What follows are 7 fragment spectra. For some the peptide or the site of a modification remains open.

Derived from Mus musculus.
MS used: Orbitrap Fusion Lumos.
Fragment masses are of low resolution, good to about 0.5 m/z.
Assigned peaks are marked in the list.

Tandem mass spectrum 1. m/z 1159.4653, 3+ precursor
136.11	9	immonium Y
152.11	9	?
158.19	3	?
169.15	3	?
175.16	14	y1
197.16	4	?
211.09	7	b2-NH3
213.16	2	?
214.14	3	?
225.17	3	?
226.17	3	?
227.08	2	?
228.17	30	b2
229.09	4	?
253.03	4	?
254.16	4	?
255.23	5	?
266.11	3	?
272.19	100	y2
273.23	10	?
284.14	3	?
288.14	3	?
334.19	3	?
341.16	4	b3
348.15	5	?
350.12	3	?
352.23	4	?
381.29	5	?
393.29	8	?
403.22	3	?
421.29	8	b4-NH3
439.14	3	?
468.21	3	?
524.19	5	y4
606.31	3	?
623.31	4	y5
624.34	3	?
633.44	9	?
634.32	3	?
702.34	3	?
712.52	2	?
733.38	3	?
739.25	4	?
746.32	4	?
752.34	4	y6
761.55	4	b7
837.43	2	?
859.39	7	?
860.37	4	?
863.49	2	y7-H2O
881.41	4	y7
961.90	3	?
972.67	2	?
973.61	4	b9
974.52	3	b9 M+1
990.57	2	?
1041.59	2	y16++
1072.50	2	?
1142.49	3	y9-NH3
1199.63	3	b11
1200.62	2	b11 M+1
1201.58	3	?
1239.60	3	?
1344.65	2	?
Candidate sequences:
1. VQIPVSHPDPEPVS[+79.9663]DNEDDS[+79.9663]YDEEVHDPR [tentative, 45%]
2. VQIPVSHPDPEPVSDNEDDS[+79.9663]Y[+79.9663]DEEVHDPR [speculative, 35%]
3. VQIPVSHPDPEPVS[+79.9663]DNEDDSY[+79.9663]DEEVHDPR [speculative, 15%]
Positional isomers that this scan does not fully resolve.

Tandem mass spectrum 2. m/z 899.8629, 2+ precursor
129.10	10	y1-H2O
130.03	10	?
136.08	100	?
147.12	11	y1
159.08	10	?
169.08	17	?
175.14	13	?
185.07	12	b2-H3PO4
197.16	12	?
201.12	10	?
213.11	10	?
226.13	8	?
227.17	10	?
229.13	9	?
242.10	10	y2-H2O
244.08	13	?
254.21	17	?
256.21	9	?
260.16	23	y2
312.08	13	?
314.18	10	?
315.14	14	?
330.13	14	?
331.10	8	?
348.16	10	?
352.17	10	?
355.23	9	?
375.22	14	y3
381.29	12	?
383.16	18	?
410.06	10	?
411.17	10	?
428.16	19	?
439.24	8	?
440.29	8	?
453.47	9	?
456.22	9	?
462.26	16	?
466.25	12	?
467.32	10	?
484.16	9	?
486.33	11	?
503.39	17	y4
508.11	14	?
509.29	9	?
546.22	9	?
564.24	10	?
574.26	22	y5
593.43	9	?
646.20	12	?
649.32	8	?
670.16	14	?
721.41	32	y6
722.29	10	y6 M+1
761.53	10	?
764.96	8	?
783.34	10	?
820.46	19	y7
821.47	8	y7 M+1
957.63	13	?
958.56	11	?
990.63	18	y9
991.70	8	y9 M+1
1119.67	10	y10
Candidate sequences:
1. S[+79.9663]DS[+79.9663]ETEGLVFAQDLK [good, 95%]
PTMs: phosphorylation on S1 and phosphorylation on S3; Error: +0.1 ppm

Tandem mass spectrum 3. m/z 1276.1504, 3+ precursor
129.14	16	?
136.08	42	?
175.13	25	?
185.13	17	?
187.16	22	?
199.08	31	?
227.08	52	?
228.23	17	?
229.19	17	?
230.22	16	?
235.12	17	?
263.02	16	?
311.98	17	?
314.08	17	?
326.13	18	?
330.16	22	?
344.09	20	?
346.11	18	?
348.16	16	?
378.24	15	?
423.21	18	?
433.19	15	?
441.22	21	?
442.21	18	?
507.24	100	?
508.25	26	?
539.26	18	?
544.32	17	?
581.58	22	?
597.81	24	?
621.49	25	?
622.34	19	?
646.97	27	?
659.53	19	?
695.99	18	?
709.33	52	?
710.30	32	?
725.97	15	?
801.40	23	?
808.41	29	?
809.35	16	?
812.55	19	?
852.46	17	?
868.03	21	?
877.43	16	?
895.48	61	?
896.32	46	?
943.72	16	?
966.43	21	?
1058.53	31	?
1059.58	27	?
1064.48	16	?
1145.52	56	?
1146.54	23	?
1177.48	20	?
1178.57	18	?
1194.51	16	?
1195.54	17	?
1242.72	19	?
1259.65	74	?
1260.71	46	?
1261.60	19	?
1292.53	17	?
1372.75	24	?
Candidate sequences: no reliable match

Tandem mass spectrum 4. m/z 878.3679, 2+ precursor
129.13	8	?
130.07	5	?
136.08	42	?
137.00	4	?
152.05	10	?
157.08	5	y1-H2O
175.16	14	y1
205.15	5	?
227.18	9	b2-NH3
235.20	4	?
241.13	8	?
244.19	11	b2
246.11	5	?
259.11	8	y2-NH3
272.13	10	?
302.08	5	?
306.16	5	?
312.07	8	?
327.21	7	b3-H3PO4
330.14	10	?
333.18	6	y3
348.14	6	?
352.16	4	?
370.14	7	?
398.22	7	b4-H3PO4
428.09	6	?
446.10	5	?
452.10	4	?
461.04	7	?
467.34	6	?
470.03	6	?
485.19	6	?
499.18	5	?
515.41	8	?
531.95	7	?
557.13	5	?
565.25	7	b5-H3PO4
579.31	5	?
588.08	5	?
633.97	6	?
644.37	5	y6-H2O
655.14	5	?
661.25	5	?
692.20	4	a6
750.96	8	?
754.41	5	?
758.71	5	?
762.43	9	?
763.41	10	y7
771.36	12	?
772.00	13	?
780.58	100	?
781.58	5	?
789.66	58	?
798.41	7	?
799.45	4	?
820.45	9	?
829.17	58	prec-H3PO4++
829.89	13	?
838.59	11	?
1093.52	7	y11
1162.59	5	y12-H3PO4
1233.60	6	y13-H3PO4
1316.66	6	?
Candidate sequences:
1. SRT[+79.9663]AS[+79.9663]GSSVTSLEGTR [speculative, 30%]
2. SRT[+79.9663]ASGSSVTS[+79.9663]LEGTR [speculative, 15%]
3. SRT[+79.9663]ASGSS[+79.9663]VTSLEGTR [speculative, 10%]
4. SRT[+79.9663]ASGS[+79.9663]SVTSLEGTR [speculative, 10%]
Positional isomers that this scan does not fully resolve.

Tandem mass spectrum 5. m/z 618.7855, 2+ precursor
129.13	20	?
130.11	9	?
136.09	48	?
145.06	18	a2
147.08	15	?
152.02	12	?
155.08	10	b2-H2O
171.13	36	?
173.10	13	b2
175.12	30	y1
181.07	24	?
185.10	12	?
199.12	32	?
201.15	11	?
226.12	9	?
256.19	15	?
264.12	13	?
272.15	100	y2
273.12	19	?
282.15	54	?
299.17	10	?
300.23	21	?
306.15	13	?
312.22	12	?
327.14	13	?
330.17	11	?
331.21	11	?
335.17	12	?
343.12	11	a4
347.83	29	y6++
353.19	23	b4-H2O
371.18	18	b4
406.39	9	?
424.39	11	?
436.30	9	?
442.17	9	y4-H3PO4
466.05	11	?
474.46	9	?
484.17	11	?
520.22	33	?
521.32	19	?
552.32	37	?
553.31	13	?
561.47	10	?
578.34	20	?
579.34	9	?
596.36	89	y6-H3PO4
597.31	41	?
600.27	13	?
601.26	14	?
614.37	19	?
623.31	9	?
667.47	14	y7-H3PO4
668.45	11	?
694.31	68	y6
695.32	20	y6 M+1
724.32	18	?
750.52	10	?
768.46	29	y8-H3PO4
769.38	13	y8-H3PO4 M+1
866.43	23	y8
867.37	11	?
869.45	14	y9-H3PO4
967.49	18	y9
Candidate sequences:
1. ATPTTAPGTS[+79.9663]PR [good, 95%]
PTMs: phosphorylation on S10; Error: +1.4 ppm

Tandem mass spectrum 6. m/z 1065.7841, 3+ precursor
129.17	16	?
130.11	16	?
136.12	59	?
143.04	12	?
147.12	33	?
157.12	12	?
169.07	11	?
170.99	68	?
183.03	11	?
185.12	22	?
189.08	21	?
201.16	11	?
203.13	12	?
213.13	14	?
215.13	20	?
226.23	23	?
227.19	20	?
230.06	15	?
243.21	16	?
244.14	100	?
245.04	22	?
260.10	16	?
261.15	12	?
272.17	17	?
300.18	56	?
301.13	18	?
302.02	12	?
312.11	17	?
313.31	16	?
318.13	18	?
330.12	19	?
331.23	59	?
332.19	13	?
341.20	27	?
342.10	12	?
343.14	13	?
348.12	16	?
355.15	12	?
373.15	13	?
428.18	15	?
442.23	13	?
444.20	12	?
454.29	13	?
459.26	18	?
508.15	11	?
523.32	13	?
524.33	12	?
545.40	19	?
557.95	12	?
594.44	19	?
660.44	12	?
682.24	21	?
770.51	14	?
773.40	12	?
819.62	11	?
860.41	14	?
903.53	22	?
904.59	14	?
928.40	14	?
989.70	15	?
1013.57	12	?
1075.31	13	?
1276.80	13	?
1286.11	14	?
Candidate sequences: unidentified

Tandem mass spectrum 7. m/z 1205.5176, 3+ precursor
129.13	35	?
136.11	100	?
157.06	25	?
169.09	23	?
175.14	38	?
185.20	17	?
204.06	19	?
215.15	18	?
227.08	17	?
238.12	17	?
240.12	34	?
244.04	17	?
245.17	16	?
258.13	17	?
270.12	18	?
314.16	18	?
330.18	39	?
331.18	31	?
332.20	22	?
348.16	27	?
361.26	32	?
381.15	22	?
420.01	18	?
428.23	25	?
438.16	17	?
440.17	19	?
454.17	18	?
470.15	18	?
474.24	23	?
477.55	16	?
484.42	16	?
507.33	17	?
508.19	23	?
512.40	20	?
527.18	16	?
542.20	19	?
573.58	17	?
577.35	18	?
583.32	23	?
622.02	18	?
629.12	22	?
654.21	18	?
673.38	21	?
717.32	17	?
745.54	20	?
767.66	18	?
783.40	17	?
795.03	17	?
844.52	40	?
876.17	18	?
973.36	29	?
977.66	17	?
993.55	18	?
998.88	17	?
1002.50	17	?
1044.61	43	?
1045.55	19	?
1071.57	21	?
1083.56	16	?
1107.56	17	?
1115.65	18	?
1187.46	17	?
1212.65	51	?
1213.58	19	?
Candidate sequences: not identified